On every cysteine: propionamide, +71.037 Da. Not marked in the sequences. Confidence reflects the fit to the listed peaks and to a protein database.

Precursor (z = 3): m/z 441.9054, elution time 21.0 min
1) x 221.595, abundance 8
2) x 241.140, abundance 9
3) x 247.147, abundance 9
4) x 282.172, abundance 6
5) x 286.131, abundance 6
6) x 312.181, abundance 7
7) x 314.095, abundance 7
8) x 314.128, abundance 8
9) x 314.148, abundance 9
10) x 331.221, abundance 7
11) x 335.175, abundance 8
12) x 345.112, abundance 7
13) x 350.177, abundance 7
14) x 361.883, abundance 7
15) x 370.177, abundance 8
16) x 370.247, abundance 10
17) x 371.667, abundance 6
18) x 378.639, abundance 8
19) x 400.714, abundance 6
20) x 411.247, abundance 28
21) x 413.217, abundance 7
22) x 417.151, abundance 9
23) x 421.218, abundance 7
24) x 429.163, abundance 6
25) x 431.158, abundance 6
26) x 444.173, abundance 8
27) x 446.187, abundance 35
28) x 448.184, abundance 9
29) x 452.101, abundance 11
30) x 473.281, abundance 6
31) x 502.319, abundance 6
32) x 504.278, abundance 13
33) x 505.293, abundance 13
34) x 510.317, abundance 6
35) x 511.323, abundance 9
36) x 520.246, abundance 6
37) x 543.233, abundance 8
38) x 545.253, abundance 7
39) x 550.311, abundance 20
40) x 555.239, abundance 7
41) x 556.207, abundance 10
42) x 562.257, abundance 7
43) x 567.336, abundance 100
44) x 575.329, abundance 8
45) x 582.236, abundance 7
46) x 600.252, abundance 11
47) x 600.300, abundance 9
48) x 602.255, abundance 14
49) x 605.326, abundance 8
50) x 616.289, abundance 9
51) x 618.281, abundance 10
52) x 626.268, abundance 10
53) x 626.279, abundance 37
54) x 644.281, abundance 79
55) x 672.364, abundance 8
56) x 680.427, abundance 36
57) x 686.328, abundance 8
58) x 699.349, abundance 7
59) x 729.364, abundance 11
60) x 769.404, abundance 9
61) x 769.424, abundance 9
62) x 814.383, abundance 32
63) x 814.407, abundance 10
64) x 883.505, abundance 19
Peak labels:
y2: 312.181
y3: 411.247
y4: 510.317
y5: 567.336
y6: 680.427
y10^2+: 575.329
b3: 446.187
b4: 543.233
b5: 644.281
b7: 814.383
y4-NH3^2+: 247.147
y5-NH3: 550.311
b2-NH3: 314.128
b3-NH3: 429.163
b5-H2O: 626.268
b6-H2O^2+: 370.177
a5: 616.289
Putative peptide: CRDPTLGVVHR
Probability correct: 99%
Formula: C55H94N20O16S
Error: +5.0 ppm
Backbone bonds with an ion: 8 of 10
Protein's organism: Homo sapiens
Stretches of unproven order: R2-D3, H10-R11

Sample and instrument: Species sampled: Homo sapiens. Experimental condition: material: cerebral cortex; clinical group: chronic traumatic encephalopathy; extract: sarkosyl-insoluble fraction. The protein sample was treated with trypsin for digestion. Recorded on timsTOF Pro.